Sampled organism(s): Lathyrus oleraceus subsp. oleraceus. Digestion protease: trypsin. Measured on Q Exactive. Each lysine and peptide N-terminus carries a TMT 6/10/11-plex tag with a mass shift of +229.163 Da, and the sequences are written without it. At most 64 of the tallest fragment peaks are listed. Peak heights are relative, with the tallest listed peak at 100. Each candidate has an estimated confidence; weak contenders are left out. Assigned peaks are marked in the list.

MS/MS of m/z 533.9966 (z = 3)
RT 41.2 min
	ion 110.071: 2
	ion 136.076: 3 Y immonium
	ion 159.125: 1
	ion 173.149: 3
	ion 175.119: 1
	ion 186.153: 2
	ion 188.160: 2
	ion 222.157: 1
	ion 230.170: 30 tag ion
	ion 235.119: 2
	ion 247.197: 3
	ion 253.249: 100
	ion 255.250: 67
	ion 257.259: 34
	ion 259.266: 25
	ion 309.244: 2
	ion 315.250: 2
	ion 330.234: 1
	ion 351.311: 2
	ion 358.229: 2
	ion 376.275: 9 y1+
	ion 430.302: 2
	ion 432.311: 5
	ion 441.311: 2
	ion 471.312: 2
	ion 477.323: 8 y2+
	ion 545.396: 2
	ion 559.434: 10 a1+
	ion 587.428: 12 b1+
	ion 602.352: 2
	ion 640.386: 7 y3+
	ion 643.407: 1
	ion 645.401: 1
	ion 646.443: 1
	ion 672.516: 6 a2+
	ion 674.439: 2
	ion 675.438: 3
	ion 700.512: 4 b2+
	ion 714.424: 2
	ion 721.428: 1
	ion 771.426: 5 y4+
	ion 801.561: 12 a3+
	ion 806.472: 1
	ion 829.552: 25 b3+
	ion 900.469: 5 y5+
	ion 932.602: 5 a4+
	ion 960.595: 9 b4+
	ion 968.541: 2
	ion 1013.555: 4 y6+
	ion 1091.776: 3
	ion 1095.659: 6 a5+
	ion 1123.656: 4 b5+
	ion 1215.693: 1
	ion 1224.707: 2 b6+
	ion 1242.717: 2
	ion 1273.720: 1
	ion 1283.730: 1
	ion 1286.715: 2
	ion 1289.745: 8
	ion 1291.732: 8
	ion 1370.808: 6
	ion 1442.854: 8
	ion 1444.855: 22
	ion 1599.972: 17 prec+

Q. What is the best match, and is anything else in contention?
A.
1. KIEMYTK (99%)

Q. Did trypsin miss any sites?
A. Missed sites: 1, after K1.